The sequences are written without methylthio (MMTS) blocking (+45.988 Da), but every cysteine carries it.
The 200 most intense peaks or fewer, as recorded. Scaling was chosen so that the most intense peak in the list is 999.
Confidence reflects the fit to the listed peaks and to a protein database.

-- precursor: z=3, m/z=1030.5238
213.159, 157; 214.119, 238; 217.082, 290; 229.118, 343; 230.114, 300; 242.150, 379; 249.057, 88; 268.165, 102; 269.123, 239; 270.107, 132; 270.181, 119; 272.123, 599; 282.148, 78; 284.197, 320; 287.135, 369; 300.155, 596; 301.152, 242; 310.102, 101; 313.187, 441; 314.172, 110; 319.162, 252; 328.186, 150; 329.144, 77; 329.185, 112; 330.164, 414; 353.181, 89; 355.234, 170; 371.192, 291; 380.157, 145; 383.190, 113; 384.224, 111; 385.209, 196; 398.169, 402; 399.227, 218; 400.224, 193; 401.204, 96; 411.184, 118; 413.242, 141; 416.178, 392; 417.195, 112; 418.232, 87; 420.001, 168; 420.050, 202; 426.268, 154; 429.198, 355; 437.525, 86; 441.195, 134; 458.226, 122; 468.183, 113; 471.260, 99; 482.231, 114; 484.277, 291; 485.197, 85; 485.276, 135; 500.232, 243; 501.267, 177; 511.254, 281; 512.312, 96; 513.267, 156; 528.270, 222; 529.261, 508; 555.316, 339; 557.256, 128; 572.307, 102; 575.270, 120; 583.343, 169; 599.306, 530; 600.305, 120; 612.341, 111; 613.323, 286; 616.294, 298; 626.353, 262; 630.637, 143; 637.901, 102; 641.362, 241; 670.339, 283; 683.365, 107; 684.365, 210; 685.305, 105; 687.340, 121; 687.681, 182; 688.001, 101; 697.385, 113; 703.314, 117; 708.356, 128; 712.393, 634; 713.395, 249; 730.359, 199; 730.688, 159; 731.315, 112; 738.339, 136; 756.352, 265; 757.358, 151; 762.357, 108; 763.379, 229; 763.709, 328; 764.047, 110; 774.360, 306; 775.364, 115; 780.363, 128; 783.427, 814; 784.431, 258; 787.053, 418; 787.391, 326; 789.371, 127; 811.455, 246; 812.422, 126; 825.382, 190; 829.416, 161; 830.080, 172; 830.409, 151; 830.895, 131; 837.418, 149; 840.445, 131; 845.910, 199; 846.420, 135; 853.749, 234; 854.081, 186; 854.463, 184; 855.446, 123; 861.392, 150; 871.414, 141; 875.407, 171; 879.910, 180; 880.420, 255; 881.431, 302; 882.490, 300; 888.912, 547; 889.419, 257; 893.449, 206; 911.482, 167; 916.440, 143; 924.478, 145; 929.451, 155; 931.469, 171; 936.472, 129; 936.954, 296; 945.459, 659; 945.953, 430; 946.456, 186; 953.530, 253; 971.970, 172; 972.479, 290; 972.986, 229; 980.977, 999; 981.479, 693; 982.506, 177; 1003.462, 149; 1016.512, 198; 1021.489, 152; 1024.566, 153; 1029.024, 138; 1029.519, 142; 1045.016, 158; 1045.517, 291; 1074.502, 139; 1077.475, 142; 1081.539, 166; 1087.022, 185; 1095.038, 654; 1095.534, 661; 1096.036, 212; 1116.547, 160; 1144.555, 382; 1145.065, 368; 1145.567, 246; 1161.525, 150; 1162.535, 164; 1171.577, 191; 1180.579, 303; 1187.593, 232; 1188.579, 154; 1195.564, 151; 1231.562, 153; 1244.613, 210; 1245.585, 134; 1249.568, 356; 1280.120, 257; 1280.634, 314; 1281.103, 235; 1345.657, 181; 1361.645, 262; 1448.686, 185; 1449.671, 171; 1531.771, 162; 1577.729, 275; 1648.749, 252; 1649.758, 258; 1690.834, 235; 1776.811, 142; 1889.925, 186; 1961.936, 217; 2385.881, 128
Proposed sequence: AQSELSSASSETAKAEAQIAVEVAEALVAAAS
Confidence: 0.99
Monoisotopic mass: 3088.5412 Da
Error: +2.7 ppm
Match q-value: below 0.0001
Protein: ATP synthase F(1) complex subunit delta, mitochondrial (LOC103511460, A0A1S3D4R1)
Organism: Diaphorina citri
Precursor neutral mass: 3088.550 Da
Order not fixed by the main ion series: A1-S3, S10-E11, T12-A13, K14-A15, V21-E22, A24-E25, A29-S32
Peaks accounted for: b(20)++ at 980.977, b(20)++ iso1 at 981.479, b(22)++ iso1 at 1095.534, b(19)++ at 945.459, b(22)++ at 1095.038, int. AEA at 272.123, int. AVE at 300.155, b(18)++ at 888.912, b(5)+ at 529.261, int. AQI at 313.187, b(19)++ iso1 at 945.953, int. SEL at 330.164, b(4)-H2O+ at 398.169, b(4)+ at 416.178, b(23)++ at 1144.555, int. VAA at 242.150, b(3)+ at 287.135, b(23)++ iso1 at 1145.065, b(13)+ at 1249.568, int. EVAE at 429.198, int. IAV at 284.197, b(8)+ at 774.360, y(3)-H2O+ at 230.114, b(6)+ at 616.294, b(19)-NH3++ at 936.954, int. VAEA at 371.192, b(20)-NH3++ at 972.479, b(5)-H2O+ at 511.254, b(16)+ at 1577.729, b(8)-H2O+ at 756.352, b(17)+ iso1 at 1649.758, b(26)++ at 1280.120, b(18)++ iso1 at 889.419, b(18)-NH3++ at 880.420, y(4)+ at 319.162, b(17)+ at 1648.749, b(23)++ iso2 at 1145.567, y(4)-H2O+ at 301.152, b(3)-H2O+ at 269.123, int. AAA at 214.119, b(20)-NH3++ iso1 at 972.986, int. AVEV at 399.227, b(22)++ iso2 at 1096.036, b(25)++ at 1244.613, int. AEAL at 385.209, y(5)-H2O+ at 400.224, b(24)-NH3++ at 1171.577, b(19)++ iso2 at 946.456, b(19)+ at 1889.925, b(15)+ at 1448.686, b(18)-H2O++ at 879.910, a(5)+ at 501.267, b(20)-H2O++ at 971.970, int. ALVA at 355.234, b(13)-H2O+ at 1231.562, b(21)-H2O++ at 1021.489, b(8)-H2O+ iso1 at 757.358, int. VEV at 328.186, b(9)+ at 861.392, b(11)+ at 1077.475, b(18)+ at 1776.811, int. IAVE at 413.242, b(3)-NH3+ at 270.107, b(16)-H2O++ at 780.363, b(16)++ at 789.371, int. QSEL at 458.226, b(7)+ at 703.314, b(8)+ iso1 at 775.364, int. KAE at 329.185, int. SELS at 417.195, int. AQIA at 384.224, int. EAL at 314.172, b(7)-H2O+ at 685.305, y(5)+ at 418.232, int. EAQ at 329.144

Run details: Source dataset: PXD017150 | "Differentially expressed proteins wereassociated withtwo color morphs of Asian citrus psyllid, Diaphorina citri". Source organism: Diaphorina citri. Whole psyllids cryoground, TCA/acetone precipitation, urea/TEAB resuspension, DTT reduction, MMTS alkylation, trypsin digestion, MCX SPE cleanup; LC-MS/MS on a Q Exactive. The proteins were cleaved with trypsin. Analysis was carried out on Q Exactive.